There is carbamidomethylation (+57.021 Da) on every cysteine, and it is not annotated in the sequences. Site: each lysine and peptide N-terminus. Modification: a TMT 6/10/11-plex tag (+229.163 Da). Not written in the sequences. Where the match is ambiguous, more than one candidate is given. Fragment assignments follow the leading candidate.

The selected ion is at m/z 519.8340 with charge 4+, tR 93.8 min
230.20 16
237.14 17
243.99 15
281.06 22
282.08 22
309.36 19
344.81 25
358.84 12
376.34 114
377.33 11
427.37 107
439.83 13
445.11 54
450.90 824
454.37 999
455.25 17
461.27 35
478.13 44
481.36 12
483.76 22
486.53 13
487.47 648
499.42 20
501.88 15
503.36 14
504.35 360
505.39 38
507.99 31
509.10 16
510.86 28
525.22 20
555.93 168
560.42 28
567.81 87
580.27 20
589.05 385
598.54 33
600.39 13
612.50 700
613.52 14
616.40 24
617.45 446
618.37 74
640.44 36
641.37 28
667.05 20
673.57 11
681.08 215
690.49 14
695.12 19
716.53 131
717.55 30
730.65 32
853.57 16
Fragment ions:
376.34: y1 +K
504.35: y2 +Q
617.45: y3 +I
716.53: y4 +V
427.37: y5++ +H
483.76: y6++ +I
589.05: y8++ +PL
344.81: b2++ +TK
450.90: b4++ +PD
499.42: b5++ +P
555.93: b6++ +L
612.50: b7++ +I
681.08: b8++ +H
454.37: b8+++
730.65: b9++ +V
487.47: b9+++
567.81: b11+++ +IQ
377.33: y1 isotope
505.39: y2 isotope
618.37: y3 isotope
717.55: y4 isotope
Proposed peptide: TKPDPLIHVIQK (99%)
Chemical formula: C88[13C]12H169N20[15N]3O23 | Mass error: -0.3 ppm | Cleavages seen: 9 of 11 | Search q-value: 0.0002 | Organism: Homo sapiens | Residues the ladder does not order: T1-K2, P3-D4

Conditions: Sample from Homo sapiens. Conditions of this sample: run type: fraction series; strain: Jurkat; material: cells; health: T-cell acute lymphoblastic leukemia cell line; time: 4 hours; tmt channels: vehicle (DMSO) x3, ALV1 1 µM, ALV2 1 µM; fraction: 15. The enzyme used for digestion was trypsin. Precursors were fragmented using CID; instrument: Orbitrap Fusion Lumos. Fragment m/z values are accurate only to about 0.5.